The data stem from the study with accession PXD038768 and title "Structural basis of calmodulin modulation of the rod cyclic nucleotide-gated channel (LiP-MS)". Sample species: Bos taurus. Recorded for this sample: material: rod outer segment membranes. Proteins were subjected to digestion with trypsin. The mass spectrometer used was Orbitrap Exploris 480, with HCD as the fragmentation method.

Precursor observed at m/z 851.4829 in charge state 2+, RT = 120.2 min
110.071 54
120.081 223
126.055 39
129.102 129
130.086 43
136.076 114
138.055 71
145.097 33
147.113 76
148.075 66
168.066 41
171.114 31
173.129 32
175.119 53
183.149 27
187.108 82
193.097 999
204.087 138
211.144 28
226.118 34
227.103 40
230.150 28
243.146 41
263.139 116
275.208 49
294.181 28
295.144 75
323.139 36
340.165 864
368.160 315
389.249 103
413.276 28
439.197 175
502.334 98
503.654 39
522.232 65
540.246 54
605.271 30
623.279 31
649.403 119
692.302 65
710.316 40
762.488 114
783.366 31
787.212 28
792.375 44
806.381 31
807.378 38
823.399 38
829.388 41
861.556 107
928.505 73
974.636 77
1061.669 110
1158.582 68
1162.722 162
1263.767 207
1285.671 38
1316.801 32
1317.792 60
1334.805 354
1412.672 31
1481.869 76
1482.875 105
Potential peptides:
- [+57.0215]-YFATTSIVLFLNKK | 80%
Matched peaks: a1 = 193.097, a2 = 340.165, y12 = 1334.805, b2 = 368.160, immonium F = 120.081, y11 = 1263.767, b3 = 439.197, y10 = 1162.722, y1-H2O = 129.102, y5 = 649.403, y6 = 762.488, immonium Y = 136.076, y9 = 1061.669, y7 = 861.556, y13 13C = 1482.875, y3 = 389.249, y4 = 502.334, y8 = 974.636, y13 = 1481.869, y1 = 147.113, b4-H2O = 522.232, b4 = 540.246, y2 = 275.208, y1-NH3 = 130.086, int(NK) = 243.146, b6-H2O = 710.316, b7-H2O = 823.399, y12-H2O = 1316.801, b5-H2O = 623.279, int(SIVL) = 413.276